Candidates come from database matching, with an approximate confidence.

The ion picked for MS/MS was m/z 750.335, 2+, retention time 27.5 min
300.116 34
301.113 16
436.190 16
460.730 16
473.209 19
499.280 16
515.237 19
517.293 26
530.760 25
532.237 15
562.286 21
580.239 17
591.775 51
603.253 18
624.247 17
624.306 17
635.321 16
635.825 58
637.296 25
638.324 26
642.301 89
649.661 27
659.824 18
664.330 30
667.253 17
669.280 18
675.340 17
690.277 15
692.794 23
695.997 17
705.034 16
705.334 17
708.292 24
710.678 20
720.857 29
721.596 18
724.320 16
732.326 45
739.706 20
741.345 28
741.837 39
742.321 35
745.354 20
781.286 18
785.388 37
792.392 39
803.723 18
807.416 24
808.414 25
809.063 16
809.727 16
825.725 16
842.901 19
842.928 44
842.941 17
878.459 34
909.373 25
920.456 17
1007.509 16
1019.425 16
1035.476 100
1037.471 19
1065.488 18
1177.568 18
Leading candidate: DTTFDQQM[+15.9949]EQIK
Estimated confidence: very high
Calculated mass: 1498.6610 Da
Explained intensity: 31%
Bond coverage: 7 of 11
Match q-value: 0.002
Species: Candidatus Lokiarchaeum
Peak assignments:
* 517.293 = y(4)
* 664.330 = y(5)
* 792.392 = y(6)
* 920.456 = y(7)
* 460.730 = y(7)^2+
* 1035.476 = y(8)
* 591.775 = y(9)^2+
* 642.301 = y(10)^2+
* 708.292 = b(6)
* 499.280 = y(4)-18
* 300.116 = b(3)-18
* 690.277 = b(6)-18
* 741.837 = precursor-17^2+

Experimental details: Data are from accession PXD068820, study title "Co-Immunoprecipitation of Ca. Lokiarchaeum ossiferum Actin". The sample originates from Candidatus Lokiarchaeum ossiferum. The study asks which proteins interact with the archaeal actin homologue (Lokiactin) in the Asgard archaeon Candidatus Lokiarchaeum ossiferum, as part of work on actin-dependent protrusion dynamics and crawling motility. Formaldehyde-crosslinked enrichment cultures were lysed, and Lokiactin complexes were immunoprecipitated with an anti-Lokiactin antibody, with IgG beads as the negative control, in replicate pull-downs. The digest was prepared with trypsin. Measurements were performed with timsTOF HT as the instrument.